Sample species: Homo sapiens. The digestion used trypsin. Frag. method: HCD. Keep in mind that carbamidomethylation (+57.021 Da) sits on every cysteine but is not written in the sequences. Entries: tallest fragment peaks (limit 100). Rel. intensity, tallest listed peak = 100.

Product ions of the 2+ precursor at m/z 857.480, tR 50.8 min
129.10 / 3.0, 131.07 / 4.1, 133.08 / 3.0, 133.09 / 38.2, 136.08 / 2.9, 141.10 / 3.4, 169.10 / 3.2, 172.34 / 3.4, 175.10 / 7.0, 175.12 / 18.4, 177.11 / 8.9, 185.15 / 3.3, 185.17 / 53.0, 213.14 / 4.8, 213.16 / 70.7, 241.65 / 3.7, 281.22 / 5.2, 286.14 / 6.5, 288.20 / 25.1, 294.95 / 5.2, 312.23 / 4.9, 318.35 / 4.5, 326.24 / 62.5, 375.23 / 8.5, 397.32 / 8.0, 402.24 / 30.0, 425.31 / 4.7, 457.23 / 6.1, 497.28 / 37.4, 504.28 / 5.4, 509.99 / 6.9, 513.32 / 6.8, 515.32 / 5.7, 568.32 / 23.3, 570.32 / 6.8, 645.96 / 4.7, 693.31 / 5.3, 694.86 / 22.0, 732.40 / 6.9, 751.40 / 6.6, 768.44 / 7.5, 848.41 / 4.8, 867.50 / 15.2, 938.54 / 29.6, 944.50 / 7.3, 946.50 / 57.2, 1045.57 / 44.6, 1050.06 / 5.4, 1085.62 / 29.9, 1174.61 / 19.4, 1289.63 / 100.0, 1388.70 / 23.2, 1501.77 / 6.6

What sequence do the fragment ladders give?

The precursor m/z of 857.480 at charge 2+ translates to a neutral mass of 1712.945 Da.

Beginning at water plus a proton (19.018), read the y ions from the C-terminus:
y1 175.12: +156.10 = R
y2 288.20: +113.08 = L/I
y3 375.23: +87.03 = S
y4 504.28: +129.05 = E
y? 946.50: +442.22 = a stretch that the mass alone does not identify
y? 1045.57: +99.07 = V
y? 1174.61: +129.04 = E
y? 1289.63: +115.02 = perhaps D
y? 1388.70: +99.07 = V
Between the last y ion and the whole peptide (MH+): 325.25 = a stretch that the mass alone does not identify

The b series goes from the N-terminus, and its starting value is a proton (1.007):
b2 213.16: +212.15 = a mass that would fit L/I + V
b3 326.24: +113.08 = L/I
b4 425.31: +99.07 = V
b? 768.44: +343.13 = a stretch that the mass alone does not identify

Together the steps give {212.15}LV{115.02}EV{442.22}ESLR, with each open stretch written as its mass. L is written for L/I.

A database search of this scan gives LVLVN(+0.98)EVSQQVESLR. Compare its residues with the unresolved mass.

Gap 212.15 -> LV (212.152)
Gap 115.02 -> N(+0.98) (115.027)
Gap 442.22 -> SQQV (442.218)
The whole peptide comes to 1712.931 Da, against 1712.945 measured.

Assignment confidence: firm, 99%
Ion assignments: 1289.63 [y11]; 213.16 [b2]; 326.24 [b3]; 946.50 [y8]; 185.17 [a2]; 1045.57 [y9]; 288.20 [y2]; 1388.70 [y12]; 694.86 [y12(2+)]; 1174.61 [y10]; 175.12 [y1]; 375.23 [y3]; 397.32 [a4]; 768.44 [b7]; 751.40 [y13(2+)]; 457.23 [int(LVN(+0.98)E)]; 504.28 [y4]; 312.23 [int(VLV)]; 425.31 [b4]